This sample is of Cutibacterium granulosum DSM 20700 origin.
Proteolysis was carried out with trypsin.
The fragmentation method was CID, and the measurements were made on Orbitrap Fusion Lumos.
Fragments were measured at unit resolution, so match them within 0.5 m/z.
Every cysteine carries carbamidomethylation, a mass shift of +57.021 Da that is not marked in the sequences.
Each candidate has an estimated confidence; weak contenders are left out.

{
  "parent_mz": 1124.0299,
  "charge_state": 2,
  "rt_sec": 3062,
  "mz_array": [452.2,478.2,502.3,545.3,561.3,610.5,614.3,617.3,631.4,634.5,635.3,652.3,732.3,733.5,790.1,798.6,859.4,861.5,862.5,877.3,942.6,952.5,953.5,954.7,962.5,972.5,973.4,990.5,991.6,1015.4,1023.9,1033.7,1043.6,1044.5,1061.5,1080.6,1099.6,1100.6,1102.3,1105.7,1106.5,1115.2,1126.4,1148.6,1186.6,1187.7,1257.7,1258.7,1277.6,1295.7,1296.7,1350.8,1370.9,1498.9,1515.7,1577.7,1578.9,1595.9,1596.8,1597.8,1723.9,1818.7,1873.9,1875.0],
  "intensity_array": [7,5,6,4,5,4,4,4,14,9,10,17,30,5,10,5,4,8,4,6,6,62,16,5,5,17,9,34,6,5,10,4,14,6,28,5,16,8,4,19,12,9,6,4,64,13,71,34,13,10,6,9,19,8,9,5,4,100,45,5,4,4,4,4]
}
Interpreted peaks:
- 502.3: y4
- 631.4: y5
- 952.5: y8
- 1099.6: y9
- 1186.6: y10
- 1257.7: y11
- 1370.9: y12
- 1498.9: y13
- 1595.9: y14
- 798.6: y14++
- 1723.9: y15
- 942.6: y16++
- 1023.9: y17++
- 652.3: b5
- 990.5: b8
- 1061.5: b9
- 1148.6: b10
- 1295.7: b11
- 1515.7: b13
- 1873.9: b16
- 614.3: y5-NH3
- 1577.7: y14-H2O
- 635.3: b5-NH3
- 859.4: b7-H2O
- 972.5: b8-H2O
- 1043.6: b9-H2O
- 1277.6: b11-H2O
- 962.5: a8
- 732.3: b6-NH3 or y6
- 1115.2: precursor-H2O++
- 953.5: y8 M+1
- 973.4: b8-H2O M+1
- 991.6: b8 M+1
- 1100.6: y9 M+1
- 1187.7: y10 M+1
- 1258.7: y11 M+1
- 1296.7: b11 M+1
- 1596.8: y14 M+1
- 1875.0: b16 M+1
Best match: VTYCQPQIASFGYTEQQAR
Probability: 99%
Lower-ranked matches: none
Modifications: only the fixed ones; Elemental formula: C98H147N27O32S; Monoisotopic mass: 2246.0426 Da; Precursor error: +1.2 ppm; Matched intensity: 83%; Bonds covered: 14 of 18; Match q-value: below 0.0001; Observed mass: 2246.045 Da